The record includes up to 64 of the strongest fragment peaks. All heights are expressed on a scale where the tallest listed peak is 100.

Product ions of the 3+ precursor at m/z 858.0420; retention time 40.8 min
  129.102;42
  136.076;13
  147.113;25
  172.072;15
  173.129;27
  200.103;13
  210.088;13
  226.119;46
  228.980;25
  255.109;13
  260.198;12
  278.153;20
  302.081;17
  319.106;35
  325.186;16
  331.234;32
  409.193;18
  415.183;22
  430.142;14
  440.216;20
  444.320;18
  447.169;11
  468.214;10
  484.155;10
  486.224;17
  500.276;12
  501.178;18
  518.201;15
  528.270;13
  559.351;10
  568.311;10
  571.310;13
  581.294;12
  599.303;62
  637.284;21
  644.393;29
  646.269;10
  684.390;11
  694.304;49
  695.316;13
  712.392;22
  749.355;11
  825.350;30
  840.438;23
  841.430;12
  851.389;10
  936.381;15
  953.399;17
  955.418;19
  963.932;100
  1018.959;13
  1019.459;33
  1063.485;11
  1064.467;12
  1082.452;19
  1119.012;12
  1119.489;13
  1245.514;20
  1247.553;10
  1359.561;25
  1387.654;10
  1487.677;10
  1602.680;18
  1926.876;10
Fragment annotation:
129.102	y1-H2O
136.076	Y immonium
147.113	y1
172.072	b2
200.103	int QA
226.119	int QP
255.109	b3-CH4SO
278.153	y2
302.081	b3-NH3
319.106	b3
325.186	int PQV
409.193	y3
430.142	b4-NH3
440.216	int PQVD
447.169	b4
501.178	b5-NH3
518.201	b5
568.311	int PQVDK
637.284	y5
646.269	b6
694.304	y6
825.350	y7
851.389	y14++
936.381	y8-NH3
953.399	y8
955.418	y16-NH3++
963.932	y16++
1018.959	y17-H2O++
1019.459	y17-NH3++
1063.485	y18++
1082.452	y9
1119.012	y19-NH3++
1245.514	y10
1359.561	y11
1487.677	y12
1602.680	y13
1926.876	y16
Likeliest peptide: NGM(ox)QAQPQVDKNYEQMGPMMMK (99%)
Modifications: oxidation on M3
Chemical formula: C105H170N30O35S5
Intensity explained: 63%
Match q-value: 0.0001
Measured neutral mass: 2571.104 Da
Order not shown by the fragments: N1-G2, P7-Q8, P18-M19

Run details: Experimental condition: organism: Metallosphaera javensis; material: whole cells; treatment: none (host monoculture). Enzymatic digestion was performed using trypsin. The spectra come from Orbitrap Exploris 480, and fragmentation was by HCD.